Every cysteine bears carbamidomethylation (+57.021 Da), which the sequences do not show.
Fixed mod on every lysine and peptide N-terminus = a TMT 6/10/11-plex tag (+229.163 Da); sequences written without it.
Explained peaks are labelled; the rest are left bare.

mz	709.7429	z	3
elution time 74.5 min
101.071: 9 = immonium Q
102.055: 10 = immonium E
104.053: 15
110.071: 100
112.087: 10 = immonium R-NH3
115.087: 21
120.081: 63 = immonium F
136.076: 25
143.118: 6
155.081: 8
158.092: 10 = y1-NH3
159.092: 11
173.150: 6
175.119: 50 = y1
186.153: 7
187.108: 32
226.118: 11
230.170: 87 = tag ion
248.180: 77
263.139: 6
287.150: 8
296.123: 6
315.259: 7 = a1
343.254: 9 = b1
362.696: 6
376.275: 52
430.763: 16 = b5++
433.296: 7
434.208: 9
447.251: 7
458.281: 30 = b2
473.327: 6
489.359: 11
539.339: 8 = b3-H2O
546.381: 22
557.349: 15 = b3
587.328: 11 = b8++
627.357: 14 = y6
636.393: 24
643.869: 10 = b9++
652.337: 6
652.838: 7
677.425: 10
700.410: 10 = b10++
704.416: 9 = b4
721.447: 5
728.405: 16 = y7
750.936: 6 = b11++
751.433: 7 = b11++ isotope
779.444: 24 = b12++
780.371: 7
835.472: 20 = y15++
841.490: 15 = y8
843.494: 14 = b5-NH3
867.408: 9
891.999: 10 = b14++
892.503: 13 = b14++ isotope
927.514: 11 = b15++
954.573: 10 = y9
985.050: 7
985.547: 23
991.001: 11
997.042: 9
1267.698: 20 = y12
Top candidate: LDVFRPSEILTGPQAVR, almost certain
Formula: C93[13C]4H160N25[15N]O27 | Calculated mass: 2126.2051 Da | Precursor error: +0.8 ppm | Explained intensity: 49% | Organism: Oreochromis niloticus | Precursor neutral mass: 2126.207 Da | Stretches of unproven order: P6-E8, P13-Q14

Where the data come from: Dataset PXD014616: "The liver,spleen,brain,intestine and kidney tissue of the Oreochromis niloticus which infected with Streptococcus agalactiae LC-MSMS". Sample: Oreochromis niloticus niloticus. Conditions of this sample: fraction: 10. Protease: trypsin. Instrument used: Q Exactive. Fragmentation used: HCD.